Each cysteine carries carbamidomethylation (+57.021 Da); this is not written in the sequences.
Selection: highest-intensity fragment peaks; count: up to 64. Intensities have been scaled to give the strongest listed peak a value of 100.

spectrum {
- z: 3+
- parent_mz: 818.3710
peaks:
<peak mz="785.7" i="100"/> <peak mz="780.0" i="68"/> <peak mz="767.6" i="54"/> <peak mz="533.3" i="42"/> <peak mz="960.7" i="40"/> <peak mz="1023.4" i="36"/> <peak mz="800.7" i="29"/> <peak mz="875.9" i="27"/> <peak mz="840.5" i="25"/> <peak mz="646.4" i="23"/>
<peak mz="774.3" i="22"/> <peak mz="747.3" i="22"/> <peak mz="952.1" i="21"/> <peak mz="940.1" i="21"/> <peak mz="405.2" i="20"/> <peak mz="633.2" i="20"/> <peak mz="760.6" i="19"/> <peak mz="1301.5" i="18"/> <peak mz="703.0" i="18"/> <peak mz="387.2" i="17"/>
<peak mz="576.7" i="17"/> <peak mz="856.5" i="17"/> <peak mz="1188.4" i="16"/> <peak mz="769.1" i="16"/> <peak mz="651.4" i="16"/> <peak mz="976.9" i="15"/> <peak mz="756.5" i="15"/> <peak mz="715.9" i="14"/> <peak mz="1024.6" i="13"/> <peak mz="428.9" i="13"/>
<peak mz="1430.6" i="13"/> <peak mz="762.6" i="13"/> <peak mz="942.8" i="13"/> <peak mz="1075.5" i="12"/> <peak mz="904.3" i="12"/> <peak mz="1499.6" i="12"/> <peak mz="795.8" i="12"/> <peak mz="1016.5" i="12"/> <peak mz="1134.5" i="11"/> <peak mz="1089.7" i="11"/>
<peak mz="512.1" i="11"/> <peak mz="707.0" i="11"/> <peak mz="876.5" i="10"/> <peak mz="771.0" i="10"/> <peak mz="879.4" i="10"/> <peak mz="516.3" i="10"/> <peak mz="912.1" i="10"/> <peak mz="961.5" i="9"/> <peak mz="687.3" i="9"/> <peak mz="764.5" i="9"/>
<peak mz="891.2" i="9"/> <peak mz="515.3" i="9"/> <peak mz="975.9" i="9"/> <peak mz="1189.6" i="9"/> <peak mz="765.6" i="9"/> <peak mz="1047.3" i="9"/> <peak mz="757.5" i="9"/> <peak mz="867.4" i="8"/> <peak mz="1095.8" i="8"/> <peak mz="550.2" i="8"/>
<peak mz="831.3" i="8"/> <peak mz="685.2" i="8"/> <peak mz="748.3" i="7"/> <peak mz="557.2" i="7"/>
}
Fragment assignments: {"405.2": "y3 +EEK", "533.3": "y4 +Q", "646.4": "y5 +L", "856.5": "y7 +PL", "428.9": "y7++", "1023.4": "y8 +S[Phospho]", "576.7": "y9++ +E", "633.2": "y10++ +L", "747.3": "y12++ +DL", "840.5": "y14++ +GE", "875.9": "y15++ +A", "940.1": "y16++ +Q", "774.3": "b7", "831.3": "b8 +G", "1075.5": "b10 +ED", "1188.4": "b11 +L", "1301.5": "b12 +L", "651.4": "b12++", "1430.6": "b13 +E", "715.9": "b13++", "904.3": "b16++ +S[Phospho]PL", "960.7": "b17++ +L", "1089.7": "b19++ +QE", "387.2": "y3-H2O", "515.3": "y4-H2O", "1134.5": "y9-H2O", "557.2": "b5-H2O", "685.2": "b6-H2O", "707.0": "b13-H2O++", "1499.6": "b14-H3PO4", "912.1": "b17-H3PO4++", "952.1": "b17-H2O++", "975.9": "b18-H3PO4++", "785.7": "p-H3PO4+++", "1189.6": "b11 isotope"}
Proposed sequence: ETESQQAGEDLLES[Phospho]PLLQEEK
How sure: 0.99
Elemental formula: C99H162N25O45P; Monoisotopic mass: 2452.0894 Da; Precursor mass error: +0.7 ppm; Precursor neutral mass: 2452.091 Da; Residues whose order the peaks leave open: E1-Q5, P15-L16, E20-K21

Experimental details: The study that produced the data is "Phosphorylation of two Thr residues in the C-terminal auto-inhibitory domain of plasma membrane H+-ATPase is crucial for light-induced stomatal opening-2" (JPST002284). Sample origin: Arabidopsis thaliana. Sample details: material: guard cell protoplasts; extract: phosphopeptide enrichment (HAMMOC titania). Digestion was done with trypsin. Recorded on LTQ Orbitrap. Fragment tolerance: 0.5 m/z.